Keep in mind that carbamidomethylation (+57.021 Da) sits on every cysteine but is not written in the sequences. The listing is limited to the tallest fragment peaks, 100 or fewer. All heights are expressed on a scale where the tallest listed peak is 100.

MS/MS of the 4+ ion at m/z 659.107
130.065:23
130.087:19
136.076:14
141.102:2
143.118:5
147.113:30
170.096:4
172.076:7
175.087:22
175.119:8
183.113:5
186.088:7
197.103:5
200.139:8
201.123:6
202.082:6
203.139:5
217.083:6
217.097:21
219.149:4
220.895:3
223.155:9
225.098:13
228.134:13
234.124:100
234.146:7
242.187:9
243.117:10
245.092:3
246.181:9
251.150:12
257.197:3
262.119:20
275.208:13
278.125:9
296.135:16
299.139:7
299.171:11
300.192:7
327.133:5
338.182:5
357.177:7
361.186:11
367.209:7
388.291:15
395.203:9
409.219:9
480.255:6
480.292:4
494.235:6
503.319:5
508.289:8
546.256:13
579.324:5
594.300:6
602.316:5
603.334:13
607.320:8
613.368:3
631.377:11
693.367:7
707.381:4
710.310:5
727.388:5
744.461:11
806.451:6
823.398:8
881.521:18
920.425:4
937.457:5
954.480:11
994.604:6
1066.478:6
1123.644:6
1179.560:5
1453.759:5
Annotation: 147.113 (y1 +K) | 275.208 (y2 +K) | 388.291 (y3 +L) | 503.319 (y4 +D) | 631.377 (y5 +Q) | 744.461 (y6 +I) | 881.521 (y7 +H) | 994.604 (y8 +L) | 1123.644 (y9 +E) | 1453.759 (y12 +NSE) | 727.388 (y12++) | 262.119 (b2 +NF) | 361.186 (b3 +V) | 954.480 (b9) | 130.087 (y1-NH3) | 257.197 (y2-H2O) | 613.368 (y5-H2O) | 245.092 (b2-NH3) | 937.457 (b9-NH3) | 234.124 (a2) | 186.088 (internal AN) | 197.103 (internal SH-CO) | 200.139 (internal NI-CO) | 202.082 (internal NS) | 217.083 (internal SE) | 223.155 (internal HI-CO) | 225.098 (internal SH) | 228.134 (internal NI) | 242.187 (internal LK) | 251.150 (internal HI) | 278.125 (internal ASH-H2O) | 296.135 (internal ASH) | 299.171 (internal IAN) | 338.182 (internal SHI) | 357.177 (internal IQD) | 395.203 (internal VASH) | 409.219 (internal ASHI) | 494.235 (internal HIQD)
Top candidate: NFVASHIANILNSEELHIQDLKK (confidence 99%)
Share of listed intensity explained: 61%
Cleavages seen: 13 of 22
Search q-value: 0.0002
Protein's organism: Equus caballus
Measured neutral mass: 2632.399 Da

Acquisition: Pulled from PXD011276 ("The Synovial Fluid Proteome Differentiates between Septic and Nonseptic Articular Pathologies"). The sample derives from Equus caballus. The peptides come from proteins digested with trypsin. The peptides were measured on Q Exactive.